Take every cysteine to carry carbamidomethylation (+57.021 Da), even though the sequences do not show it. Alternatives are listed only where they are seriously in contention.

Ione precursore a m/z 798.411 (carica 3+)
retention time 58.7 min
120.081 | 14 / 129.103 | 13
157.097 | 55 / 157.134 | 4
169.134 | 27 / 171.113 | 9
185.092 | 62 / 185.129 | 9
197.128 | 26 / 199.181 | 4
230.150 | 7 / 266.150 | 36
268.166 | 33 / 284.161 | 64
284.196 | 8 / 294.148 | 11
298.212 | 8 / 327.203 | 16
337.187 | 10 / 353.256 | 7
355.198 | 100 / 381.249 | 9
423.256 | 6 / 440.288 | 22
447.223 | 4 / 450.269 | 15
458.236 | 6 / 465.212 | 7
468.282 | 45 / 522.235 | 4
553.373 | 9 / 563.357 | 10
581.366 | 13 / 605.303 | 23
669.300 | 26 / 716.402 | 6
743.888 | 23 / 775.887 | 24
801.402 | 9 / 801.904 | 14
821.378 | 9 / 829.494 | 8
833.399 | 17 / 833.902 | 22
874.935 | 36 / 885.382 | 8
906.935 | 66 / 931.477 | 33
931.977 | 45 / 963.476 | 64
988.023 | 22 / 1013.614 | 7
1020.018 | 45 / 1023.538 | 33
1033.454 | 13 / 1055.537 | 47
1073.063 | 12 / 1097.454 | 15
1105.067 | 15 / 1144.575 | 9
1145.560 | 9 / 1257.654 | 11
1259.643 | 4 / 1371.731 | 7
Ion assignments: F immonium at 120.081; y1-H2O at 129.103; a2 at 157.097; int AL-CO at 157.134; int PV-CO at 169.134; int VA at 171.113; b2 at 185.092; int AL at 185.129; int PV at 197.128; y2-CH4SO at 230.150; b3-H2O at 266.150; int PVA at 268.166; b3 at 284.161; int VAL at 284.196; y2 at 294.148; int ALL at 298.212; a4 at 327.203; b4-H2O at 337.187; b4 at 355.198; int PVAL at 381.249; a5 at 440.288; int LFDA at 447.223; b5-H2O at 450.269; y5-CH4SO at 458.236; y4 at 465.212; b5 at 468.282; y5 at 522.235; a6 at 553.373; b6-H2O at 563.357; b6 at 581.366; y6-CH4SO at 605.303; y6 at 669.300; y14-CH4SO^2 at 743.888; y14^2 at 775.887; y15-CH4SO^2 at 801.402; y15-CH4SO^2+i at 801.904; y8-CH4SO at 821.378; y15^2 at 833.399; y15^2+i at 833.902; y16-CH4SO^2 at 874.935; y8 at 885.382; y16^2 at 906.935; y17-CH4SO^2 at 931.477; y17-CH4SO^2+i at 931.977; y17^2 at 963.476; y18-CH4SO^2 at 988.023; y18^2 at 1020.018; y19-CH4SO^2 at 1023.538; y10-CH4SO at 1033.454; y19^2 at 1055.537; y10 at 1097.454; y20^2 at 1105.067
Proposed peptide: SPVALLFDALLRPDTDFGGNM(+15.99)K (confidence 0.99)
Modifications: oxidation on M21 | Chemical formula: C107H169N27O33S | Calculated monoisotopic mass: 2392.2097 Da | Protein match: Oxidative stress-induced growth inhibitor 1 (OSGIN1, Q9UJX0) | Position in protein: 83-104 | Organism: Homo sapiens | Order not shown by the fragments: S1-P2, A9-R12, P13-D14, T15-D16, G19-N20, M21-K22

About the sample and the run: Species of origin: Homo sapiens. Ions fragmented via HCD.